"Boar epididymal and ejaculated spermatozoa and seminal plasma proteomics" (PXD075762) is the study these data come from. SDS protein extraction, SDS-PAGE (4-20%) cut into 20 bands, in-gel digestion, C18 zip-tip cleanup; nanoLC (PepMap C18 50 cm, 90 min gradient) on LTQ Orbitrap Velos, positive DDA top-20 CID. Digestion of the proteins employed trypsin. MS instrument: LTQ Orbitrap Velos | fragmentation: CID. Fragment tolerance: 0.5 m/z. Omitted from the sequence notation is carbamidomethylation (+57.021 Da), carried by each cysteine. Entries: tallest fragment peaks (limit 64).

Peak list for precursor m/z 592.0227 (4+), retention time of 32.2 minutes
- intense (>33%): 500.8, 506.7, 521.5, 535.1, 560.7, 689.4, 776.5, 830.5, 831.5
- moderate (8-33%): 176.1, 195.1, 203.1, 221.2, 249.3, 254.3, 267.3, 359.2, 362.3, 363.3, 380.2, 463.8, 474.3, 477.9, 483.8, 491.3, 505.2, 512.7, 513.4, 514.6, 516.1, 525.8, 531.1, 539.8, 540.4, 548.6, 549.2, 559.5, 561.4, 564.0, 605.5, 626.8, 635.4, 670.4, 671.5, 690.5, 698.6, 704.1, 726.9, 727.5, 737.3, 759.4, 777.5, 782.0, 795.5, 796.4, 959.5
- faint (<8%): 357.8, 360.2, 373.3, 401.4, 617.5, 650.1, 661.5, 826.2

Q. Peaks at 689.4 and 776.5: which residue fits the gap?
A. Difference 87.1, in line with serine (S) (residue mass 87.0).

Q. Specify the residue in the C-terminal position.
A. It is serine (S).

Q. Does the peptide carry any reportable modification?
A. None.

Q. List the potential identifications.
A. RPFWQDEHIEGGHSNTDRPS (confidence 0.99)

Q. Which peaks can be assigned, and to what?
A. 203.1 [y2], 254.3 [b2], 359.2 [y3], 360.2 [y3 13C], 373.3 [a3], 401.4 [b3], 474.3 [y4], 514.6 [y10 2+], 605.5 [b9 2+], 635.4 [y12 2+], 689.4 [y6], 690.5 [y6 13C], 698.6 [b11 2+], 704.1 [y13 2+], 726.9 [b12 2+], 759.4 [y7-NH3 or y14-H2O 2+], 776.5 [y7], 777.5 [y7 13C], 795.5 [b13 2+], 826.2 [y15 2+], 830.5 [b6], 831.5 [b6 13C], 959.5 [b7]

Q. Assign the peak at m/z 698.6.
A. The m/z 698.6 peak is b11 2+, meaning the first 11 residues (RPFWQDEHIEG), charge 2+.

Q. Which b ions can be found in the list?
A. b2, b3, b6, b7, b9, b11, b12 and b13.

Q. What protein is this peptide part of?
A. Amine oxidase (IL4I1, A0A8D0TQD1), residues 370 to 389.